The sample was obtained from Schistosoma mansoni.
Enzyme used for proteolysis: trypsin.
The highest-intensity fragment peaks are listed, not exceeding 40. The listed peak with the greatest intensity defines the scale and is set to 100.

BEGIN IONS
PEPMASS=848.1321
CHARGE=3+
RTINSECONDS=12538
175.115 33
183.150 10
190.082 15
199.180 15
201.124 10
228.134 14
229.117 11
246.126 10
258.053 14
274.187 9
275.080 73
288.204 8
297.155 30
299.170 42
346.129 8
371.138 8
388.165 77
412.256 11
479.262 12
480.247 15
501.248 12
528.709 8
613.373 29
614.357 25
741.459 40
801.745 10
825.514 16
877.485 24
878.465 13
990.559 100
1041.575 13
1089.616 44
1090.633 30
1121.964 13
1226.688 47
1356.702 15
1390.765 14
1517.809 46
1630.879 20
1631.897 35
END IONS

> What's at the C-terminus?
The residue is arginine (R).

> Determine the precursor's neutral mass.
The expression (m/z − 1.00728) × 3 evaluates to 2541.374 Da.

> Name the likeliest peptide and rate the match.
NC[Carbamidomethyl]LLLNAILGAYHVLYTPLEVR (99%)

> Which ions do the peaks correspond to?
175.115 [y1], 201.124 [int(EV-CO)], 228.134 [int(LN)], 229.117 [int(EV)], 258.053 [b2-NH3], 274.187 [y2], 275.080 [b2], 299.170 [int(LNA)], 371.138 [b3-NH3], 388.165 [b3], 412.256 [int(LLNA)], 501.248 [b4], 613.373 [y5], 877.485 [y7], 990.559 [y8], 1089.616 [y9], 1226.688 [y10], 1517.809 [y13], 1630.879 [y14]

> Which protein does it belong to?
Leucine aminopeptidase 1 (D6BNU4), residues 128 to 149; it is shared, with other genes numbering 2.

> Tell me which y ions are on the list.
y1, y2, y5, y7, y8, y9, y10, y13 and y14.

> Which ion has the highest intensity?
What appears at m/z 990.559 is y8, namely the last 8 residues (LYTPLEVR), charge 1+.

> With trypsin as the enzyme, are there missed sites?
It has none.